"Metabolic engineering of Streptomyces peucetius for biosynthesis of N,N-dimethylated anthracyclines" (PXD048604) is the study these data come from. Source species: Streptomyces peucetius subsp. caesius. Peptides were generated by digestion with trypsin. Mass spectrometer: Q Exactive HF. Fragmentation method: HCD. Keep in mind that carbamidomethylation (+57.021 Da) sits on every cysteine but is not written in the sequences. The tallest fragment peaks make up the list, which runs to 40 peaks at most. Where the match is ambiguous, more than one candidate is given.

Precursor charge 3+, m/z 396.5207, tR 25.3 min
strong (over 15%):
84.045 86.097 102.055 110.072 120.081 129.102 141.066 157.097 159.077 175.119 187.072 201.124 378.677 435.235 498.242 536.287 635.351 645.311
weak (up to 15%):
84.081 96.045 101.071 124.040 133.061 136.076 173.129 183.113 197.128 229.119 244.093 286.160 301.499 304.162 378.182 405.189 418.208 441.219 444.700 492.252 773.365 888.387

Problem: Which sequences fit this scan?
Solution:
1) GEIDQFGHER, near certain, 99%

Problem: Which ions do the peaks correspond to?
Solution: 84.045 imm E-H2O, 86.097 imm L/I, 101.071 imm Q, 102.055 imm E, 110.072 imm H, 120.081 imm F, 159.077 a2, 175.119 y1, 187.072 b2, 201.124 int ID-CO, 229.119 int ID, 244.093 int DQ, 304.162 y2, 378.182 y6-H2O++, 378.677 y6-NH3++, 441.219 y3, 444.700 y7++, 498.242 y4, 645.311 y5, 773.365 y6, 888.387 y7